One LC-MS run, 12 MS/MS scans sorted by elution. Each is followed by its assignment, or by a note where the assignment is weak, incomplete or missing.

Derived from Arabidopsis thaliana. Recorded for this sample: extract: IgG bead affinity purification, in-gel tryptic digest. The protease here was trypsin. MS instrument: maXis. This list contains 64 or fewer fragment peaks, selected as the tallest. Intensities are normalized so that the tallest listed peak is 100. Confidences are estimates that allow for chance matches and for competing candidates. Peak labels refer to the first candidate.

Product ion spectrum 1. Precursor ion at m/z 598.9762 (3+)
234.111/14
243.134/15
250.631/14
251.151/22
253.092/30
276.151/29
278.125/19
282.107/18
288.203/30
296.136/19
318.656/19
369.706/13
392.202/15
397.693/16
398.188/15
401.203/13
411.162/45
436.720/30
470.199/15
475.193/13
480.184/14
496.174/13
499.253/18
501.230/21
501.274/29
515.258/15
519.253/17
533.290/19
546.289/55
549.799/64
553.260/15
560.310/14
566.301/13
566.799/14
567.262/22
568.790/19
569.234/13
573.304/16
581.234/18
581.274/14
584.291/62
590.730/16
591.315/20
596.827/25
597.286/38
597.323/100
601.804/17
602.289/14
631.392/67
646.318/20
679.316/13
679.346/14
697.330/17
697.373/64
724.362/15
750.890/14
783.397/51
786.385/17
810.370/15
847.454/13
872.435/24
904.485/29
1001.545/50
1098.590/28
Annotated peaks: 631.392 y5; 847.454 y7 +SE; 904.485 y8 +G; 1001.545 y9 +P; 501.274 y9²⁺; 1098.590 y10 +P; 549.799 y10²⁺; 546.289 y15³⁺; 296.136 b3 +ASH; 411.162 b4 +D; 569.234 b6 +SA; 697.330 b7 +K; 397.693 b8²⁺ +P; 278.125 b3-H2O; 480.184 b5-H2O; 679.316 b7-H2O
Candidate peptides:
  ASHDSAKPPGSEPIVFR, probability 99%
Modified residues: none
Molecular formula: C79H123N23O25
Calculated monoisotopic mass: 1793.9060 Da
Precursor mass error: +0.4 ppm
Measured neutral mass: 1793.907 Da

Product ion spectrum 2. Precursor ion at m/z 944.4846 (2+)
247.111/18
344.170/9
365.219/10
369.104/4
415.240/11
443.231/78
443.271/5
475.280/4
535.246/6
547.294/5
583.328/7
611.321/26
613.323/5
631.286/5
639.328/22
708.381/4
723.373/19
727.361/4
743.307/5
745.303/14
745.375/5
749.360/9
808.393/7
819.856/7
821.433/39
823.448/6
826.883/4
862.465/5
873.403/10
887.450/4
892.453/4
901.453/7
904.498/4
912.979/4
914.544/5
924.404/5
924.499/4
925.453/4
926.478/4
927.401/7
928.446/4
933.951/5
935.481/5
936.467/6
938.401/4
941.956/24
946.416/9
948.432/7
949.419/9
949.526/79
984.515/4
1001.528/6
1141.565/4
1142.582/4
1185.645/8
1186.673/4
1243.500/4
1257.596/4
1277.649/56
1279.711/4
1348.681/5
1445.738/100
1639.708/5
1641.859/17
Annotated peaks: 873.403 y9; 1277.649 y13; 639.328 y13²⁺; 1348.681 y14 +A; 1445.738 y15 +P; 723.373 y15²⁺; 1641.859 y17 +PV; 821.433 y17²⁺; 247.111 b2 +VM[+15.9949]; 443.231 b4 +PV; 611.321 b6 +PA; 708.381 b7 +P; 415.240 a4; 583.328 a6; 935.481 precursor-H2O²⁺; 365.219 internal-PVPA
Candidate peptides:
  VM[+15.9949]PVPAPPPLPSAGNEGNK, probability 90%
Modified residues: oxidation on M2
Molecular formula: C83H134N22O26S
Calculated monoisotopic mass: 1886.9560 Da
Precursor mass error: -0.7 ppm
Measured neutral mass: 1886.955 Da

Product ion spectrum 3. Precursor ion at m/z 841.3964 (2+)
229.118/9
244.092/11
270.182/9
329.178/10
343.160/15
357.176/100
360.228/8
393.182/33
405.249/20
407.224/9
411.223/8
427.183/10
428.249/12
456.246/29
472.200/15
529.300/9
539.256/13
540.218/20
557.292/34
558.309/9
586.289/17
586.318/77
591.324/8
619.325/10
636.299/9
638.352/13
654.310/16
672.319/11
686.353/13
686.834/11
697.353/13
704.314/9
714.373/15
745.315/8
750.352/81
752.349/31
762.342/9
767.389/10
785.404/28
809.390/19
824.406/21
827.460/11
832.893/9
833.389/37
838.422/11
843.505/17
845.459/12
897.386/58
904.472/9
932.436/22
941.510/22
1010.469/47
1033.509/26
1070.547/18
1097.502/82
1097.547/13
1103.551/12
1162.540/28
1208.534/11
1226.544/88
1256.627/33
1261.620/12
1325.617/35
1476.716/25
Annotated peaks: 393.182 y3 +DMK; 540.218 y4 +M[+15.9949]; 750.352 y6 +PL; 897.386 y7 +M[+15.9949]; 1010.469 y8 +L; 1097.502 y9 +S; 1226.544 y10 +E; 1325.617 y11 +V; 229.118 b2 +ID; 357.176 b3 +Q; 456.246 b4 +V; 672.319 b6 +ES; 785.404 b7 +L; 932.436 b8 +M[+15.9949]; 686.353 y6-CH4SO; 833.389 y7-CH4SO; 1033.509 y9-CH4SO; 1162.540 y10-CH4SO; 1208.534 y10-H2O; 1261.620 y11-CH4SO; 654.310 b6-H2O; 767.389 b7-H2O; 329.178 a3; 428.249 a4; 809.390 precursor-CH4SO²⁺; 244.092 internal-DQ; 343.160 internal-DQV; 472.200 internal-DQVE
Candidate peptides:
  IDQVESLM[+15.9949]PLM[+15.9949]DMK, probability 90%
  IDQVESLM[+15.9949]PLMDM[+15.9949]K, probability 10%
The site of the modification is ambiguous.
Modified residues: oxidation on M8 and oxidation on M11
Molecular formula: C70H120N16O25S3
Calculated monoisotopic mass: 1680.7773 Da
Precursor mass error: +0.6 ppm
Measured neutral mass: 1680.778 Da

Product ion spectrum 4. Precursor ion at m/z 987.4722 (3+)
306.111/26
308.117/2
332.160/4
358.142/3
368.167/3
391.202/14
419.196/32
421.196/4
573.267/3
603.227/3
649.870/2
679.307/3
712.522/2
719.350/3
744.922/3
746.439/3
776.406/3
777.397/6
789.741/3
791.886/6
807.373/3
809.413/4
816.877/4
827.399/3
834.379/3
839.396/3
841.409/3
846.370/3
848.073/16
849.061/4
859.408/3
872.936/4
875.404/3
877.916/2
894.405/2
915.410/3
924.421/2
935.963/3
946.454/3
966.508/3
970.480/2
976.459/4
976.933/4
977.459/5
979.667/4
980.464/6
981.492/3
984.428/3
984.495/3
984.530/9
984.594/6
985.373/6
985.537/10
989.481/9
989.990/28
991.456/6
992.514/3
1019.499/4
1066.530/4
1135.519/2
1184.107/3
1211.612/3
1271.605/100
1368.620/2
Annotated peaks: 1271.605 y25²⁺; 306.111 b3 +ASM[+15.9949]; 419.196 b4 +I; 573.267 b6 +PG; 846.370 b9 +GSE; 391.202 a4
Candidate peptides:
  ASM[+15.9949]IPGGSESIMYGTVM[+15.9949]GSIGALHAFTSR, probability 35%
  ASM[+15.9949]IPGGSESIM[+15.9949]YGTVMGSIGALHAFTSR, probability 20%
  none of these, probability 45%
The site of the modification is ambiguous.
Measured neutral mass: 2959.395 Da

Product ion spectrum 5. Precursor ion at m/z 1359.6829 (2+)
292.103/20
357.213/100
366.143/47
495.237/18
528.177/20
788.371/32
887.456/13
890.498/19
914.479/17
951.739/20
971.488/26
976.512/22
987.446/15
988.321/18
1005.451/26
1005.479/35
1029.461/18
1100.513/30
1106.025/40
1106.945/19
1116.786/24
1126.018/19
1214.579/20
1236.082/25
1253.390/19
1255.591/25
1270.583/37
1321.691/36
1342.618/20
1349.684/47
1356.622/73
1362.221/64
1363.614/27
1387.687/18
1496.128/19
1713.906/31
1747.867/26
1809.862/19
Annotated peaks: 914.479 y8; 971.488 y9 +G; 1713.906 y16; 1005.451 b11; 1747.867 b18; 987.446 b11-H2O
Candidate peptides:
  VAASGDASQAFPLQFGSLGPDLM[+15.9949]VPAR, probability 60%
  none of these, probability 40%
Measured neutral mass: 2717.351 Da

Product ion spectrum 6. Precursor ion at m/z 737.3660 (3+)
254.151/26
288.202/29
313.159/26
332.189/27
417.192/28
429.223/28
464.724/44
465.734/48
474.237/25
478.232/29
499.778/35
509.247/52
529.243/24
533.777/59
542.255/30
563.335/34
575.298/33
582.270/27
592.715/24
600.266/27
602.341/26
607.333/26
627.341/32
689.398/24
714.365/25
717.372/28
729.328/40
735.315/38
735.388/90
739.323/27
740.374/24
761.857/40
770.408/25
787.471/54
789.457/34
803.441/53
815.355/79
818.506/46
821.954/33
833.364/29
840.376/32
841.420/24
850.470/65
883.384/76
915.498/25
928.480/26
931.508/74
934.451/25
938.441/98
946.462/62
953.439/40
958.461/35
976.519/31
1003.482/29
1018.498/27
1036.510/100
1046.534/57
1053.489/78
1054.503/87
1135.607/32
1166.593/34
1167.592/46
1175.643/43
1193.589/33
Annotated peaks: 332.189 y3 +ANK; 689.398 y6 +LLM; 803.441 y8 +GG; 931.508 y9 +Q; 1046.534 y10 +D; 1193.589 y11 +F; 833.364 b7; 946.462 b8 +L; 600.266 b5-NH3; 815.355 b7-H2O
Candidate peptides:
  QM[+15.9949]LDLESLAFDQGGLLMANK, probability 90%
Modified residues: oxidation on M2
Molecular formula: C95H156N24O32S2
Calculated monoisotopic mass: 2209.0759 Da
Precursor mass error: +0.1 ppm
Measured neutral mass: 2209.076 Da

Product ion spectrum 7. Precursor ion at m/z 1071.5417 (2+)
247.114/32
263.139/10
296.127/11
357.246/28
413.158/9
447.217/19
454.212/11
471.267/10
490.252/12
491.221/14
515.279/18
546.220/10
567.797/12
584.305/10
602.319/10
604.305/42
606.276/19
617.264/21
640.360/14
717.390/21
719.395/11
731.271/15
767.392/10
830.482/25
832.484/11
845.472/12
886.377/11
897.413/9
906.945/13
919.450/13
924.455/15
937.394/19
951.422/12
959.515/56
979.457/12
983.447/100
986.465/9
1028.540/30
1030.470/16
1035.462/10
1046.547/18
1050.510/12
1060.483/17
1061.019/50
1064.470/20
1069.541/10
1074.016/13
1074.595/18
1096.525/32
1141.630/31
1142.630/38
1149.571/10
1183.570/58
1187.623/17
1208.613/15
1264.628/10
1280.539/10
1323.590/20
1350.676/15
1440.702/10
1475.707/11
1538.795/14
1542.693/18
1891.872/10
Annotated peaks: 983.447 y8; 1096.525 y9 +I; 1183.570 y10 +S; 491.221 b4; 604.305 b5 +I; 717.390 b6 +L; 830.482 b7 +L; 959.515 b8 +E; 1046.547 b9 +S; 919.450 y8-CH4SO; 1028.540 b9-H2O; 1141.630 b10-H2O; 1142.630 b10-H2O isotope
Candidate peptides:
  [-17.0265]-QHLEILLESIPTM[+15.9949]FQESK, probability 90%
Modified residues: cyclisation to pyroglutamate on the N-terminus and oxidation on M13
Molecular formula: C96H152N22O31S
Calculated monoisotopic mass: 2141.0715 Da
Precursor mass error: -1.2 ppm
Measured neutral mass: 2141.069 Da

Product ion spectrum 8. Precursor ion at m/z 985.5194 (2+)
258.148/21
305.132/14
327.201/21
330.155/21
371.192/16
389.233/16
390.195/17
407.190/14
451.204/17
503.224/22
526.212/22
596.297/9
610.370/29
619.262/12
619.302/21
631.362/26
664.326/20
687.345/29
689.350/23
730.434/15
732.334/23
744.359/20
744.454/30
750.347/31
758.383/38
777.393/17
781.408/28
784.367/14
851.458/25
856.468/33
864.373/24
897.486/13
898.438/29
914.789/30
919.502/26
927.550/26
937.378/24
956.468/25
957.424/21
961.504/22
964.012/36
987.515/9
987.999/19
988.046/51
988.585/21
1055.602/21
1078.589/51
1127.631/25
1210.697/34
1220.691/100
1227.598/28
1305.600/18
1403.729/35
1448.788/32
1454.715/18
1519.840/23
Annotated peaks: 389.233 y3 +LEK; 631.362 y5 +EL; 744.454 y6 +I; 1220.691 y10; 1448.788 y12 +DL; 1519.840 y13 +A; 451.204 b4; 750.347 b7 +ADL; 258.148 y2-H2O; 619.262 b6-H2O; 732.334 b7-H2O
Candidate peptides:
  AFMTADLPHELIELLEK, probability 90%
Modified residues: none
Molecular formula: C90H144N20O27S
Calculated monoisotopic mass: 1969.0231 Da
Precursor mass error: +0.6 ppm
Measured neutral mass: 1969.024 Da

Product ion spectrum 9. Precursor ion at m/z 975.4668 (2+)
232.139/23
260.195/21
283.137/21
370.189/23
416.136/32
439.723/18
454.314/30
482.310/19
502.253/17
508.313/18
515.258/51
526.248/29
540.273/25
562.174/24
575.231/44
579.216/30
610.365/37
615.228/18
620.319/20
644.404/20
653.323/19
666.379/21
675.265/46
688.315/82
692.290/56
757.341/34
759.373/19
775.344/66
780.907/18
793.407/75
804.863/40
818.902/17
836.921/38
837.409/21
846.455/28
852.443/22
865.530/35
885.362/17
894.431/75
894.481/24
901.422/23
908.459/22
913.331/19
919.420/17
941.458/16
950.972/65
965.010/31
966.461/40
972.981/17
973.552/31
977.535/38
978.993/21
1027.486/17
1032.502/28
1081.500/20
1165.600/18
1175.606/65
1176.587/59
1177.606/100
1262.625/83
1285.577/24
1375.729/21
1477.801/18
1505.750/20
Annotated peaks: 232.139 y2 +GR; 620.319 y5 +QM[+15.9949]L; 1175.606 y10; 1262.625 y11 +S; 1375.729 y12 +L; 575.231 b5; 688.315 b6 +L; 775.344 b7 +S; 757.341 b7-H2O; 966.461 precursor-H2O²⁺
Candidate peptides:
  GAWMELSPLDVMQM[+15.9949]LGR, probability 75%
  GAWMELSPLDVM[+15.9949]QMLGR, probability 10%
The site of the modification is ambiguous.
Measured neutral mass: 1948.919 Da

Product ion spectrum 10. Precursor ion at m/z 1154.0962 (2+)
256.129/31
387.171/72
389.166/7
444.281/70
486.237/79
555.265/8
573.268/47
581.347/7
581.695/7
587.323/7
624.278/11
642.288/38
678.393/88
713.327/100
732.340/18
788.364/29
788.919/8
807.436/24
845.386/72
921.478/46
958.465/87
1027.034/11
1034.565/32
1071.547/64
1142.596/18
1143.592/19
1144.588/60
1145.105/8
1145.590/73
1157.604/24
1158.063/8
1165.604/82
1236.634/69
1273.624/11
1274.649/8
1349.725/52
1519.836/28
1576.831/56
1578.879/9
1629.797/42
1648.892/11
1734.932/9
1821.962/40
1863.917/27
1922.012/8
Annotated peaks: 444.281 y4; 581.347 y5 +H; 678.393 y6 +P; 807.436 y7 +E; 921.478 y8 +N; 1034.565 y9 +L; 1165.604 y10 +M; 1236.634 y11 +A; 1349.725 y12 +L; 1519.836 y14 +GL; 1576.831 y15 +G; 788.919 y15²⁺; 1734.932 y17 +SA; 1821.962 y18 +S; 256.129 b3 +[+42.0106]-AAA; 387.171 b4 +M; 486.237 b5 +V; 573.268 b6 +S; 788.364 b9 +SAG; 845.386 b10 +G; 958.465 b11 +L; 1071.547 b12 +L; 1142.596 b13 +A; 1273.624 b14 +M; 1629.797 b17 +LNE; 1863.917 b19 +PH; 555.265 b6-H2O; 642.288 b7-H2O; 713.327 b8-H2O; 1145.105 precursor-H2O²⁺; 1145.590 precursor-NH3²⁺; 1143.592 b13 isotope
Candidate peptides:
  [+42.0106]-AAAMVSSAGGLLAMLNEPHPSLK, probability 99%
Modified residues: acetylation on the N-terminus
Molecular formula: C100H167N27O31S2
Calculated monoisotopic mass: 2306.1763 Da
Precursor mass error: +0.7 ppm
Measured neutral mass: 2306.178 Da

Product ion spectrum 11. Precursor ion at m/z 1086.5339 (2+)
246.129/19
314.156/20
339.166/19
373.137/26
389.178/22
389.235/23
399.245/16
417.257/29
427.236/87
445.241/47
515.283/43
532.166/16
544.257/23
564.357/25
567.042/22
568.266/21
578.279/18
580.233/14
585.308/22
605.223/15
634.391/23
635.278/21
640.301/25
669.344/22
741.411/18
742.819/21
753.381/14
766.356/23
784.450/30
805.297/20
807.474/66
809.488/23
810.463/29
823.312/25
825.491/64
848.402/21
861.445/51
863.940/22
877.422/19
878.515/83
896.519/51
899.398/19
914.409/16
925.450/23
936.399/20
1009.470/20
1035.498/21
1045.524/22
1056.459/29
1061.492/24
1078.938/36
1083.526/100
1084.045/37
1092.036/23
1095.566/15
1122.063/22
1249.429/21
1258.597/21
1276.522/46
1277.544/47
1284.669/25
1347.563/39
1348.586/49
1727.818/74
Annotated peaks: 580.233 y5; 823.312 y7 +QD; 936.399 y8 +I; 1276.522 y11 +PNE; 1347.563 y12 +A; 1727.818 y16; 445.241 b4; 825.491 b8; 896.519 b9 +A; 805.297 y7-H2O; 314.156 b3-H2O; 427.236 b4-H2O; 807.474 b8-H2O; 878.515 b9-H2O; 373.137 internal-QDE
Candidate peptides:
  MLSIPGLIAPNEIQDEMVDS, probability 90%
Modified residues: none
Molecular formula: C93H154N22O33S2
Calculated monoisotopic mass: 2171.0490 Da
Precursor mass error: +2.0 ppm
Measured neutral mass: 2171.053 Da

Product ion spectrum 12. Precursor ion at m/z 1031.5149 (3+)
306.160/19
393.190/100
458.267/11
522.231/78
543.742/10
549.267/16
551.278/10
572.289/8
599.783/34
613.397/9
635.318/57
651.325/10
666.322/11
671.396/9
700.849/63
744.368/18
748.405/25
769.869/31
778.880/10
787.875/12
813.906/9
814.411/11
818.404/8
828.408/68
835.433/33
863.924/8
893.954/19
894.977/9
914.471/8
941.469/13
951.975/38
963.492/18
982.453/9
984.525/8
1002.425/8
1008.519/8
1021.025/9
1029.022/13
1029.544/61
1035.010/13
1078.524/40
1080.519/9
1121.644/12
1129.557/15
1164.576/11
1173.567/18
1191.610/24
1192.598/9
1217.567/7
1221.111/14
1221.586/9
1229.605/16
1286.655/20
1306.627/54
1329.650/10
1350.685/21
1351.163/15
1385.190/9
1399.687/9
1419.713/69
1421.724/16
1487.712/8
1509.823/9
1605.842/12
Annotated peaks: 306.160 y2 +MR; 393.190 y3 +S; 522.231 y4 +E; 635.318 y5 +L; 748.405 y6 +L; 835.433 y7 +S; 963.492 y8 +Q; 1078.524 y9 +D; 1191.610 y10 +L; 1306.627 y11 +D; 1419.713 y12 +L; 1605.842 y14 +SV; 1002.425 b9; 1329.650 b12 +TLI; 700.849 b13²⁺ +A; 1487.712 b14 +S; 744.368 b14²⁺; 787.875 b15²⁺ +S; 893.954 b17²⁺ +VL; 1129.557 b21²⁺; 1229.605 b23²⁺ +SL; 1350.685 b25²⁺ +LE; 818.404 y7-NH3; 599.783 b11-H2O²⁺; 778.880 b15-H2O²⁺; 828.408 b16-H2O²⁺; 1164.576 b22-NH3²⁺; 1221.111 b23-NH3²⁺; 1385.190 b26-H2O²⁺
Candidate peptides:
  SHGM[+15.9949]APLYETLIASSVLDLDQSLLESMR, probability 99%
Modified residues: oxidation on M4
Molecular formula: C133H218N34O46S2
Calculated monoisotopic mass: 3091.5206 Da
Precursor mass error: +0.7 ppm
Measured neutral mass: 3091.523 Da